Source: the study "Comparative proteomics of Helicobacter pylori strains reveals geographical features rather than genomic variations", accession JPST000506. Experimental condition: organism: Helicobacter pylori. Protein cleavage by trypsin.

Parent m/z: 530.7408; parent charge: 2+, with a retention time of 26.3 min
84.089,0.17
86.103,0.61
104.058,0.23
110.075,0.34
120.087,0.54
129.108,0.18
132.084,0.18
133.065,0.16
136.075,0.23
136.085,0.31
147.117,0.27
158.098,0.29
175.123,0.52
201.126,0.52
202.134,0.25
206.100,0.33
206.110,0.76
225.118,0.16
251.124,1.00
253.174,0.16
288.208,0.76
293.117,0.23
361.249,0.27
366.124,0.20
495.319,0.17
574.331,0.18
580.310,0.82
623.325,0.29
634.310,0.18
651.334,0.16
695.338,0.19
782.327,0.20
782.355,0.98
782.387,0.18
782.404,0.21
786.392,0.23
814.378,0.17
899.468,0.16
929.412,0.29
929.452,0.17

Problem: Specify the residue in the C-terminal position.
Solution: It is arginine (R).

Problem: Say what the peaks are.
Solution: y1 175.123, y2 288.208, y4 580.310, y5 695.338, y6 782.355, y7 929.452, y1-NH3 158.098, a1 104.058, a2 251.124, Y immonium 136.075

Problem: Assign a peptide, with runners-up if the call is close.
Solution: MFSDYELR
ID confidence: confident
Could also be: -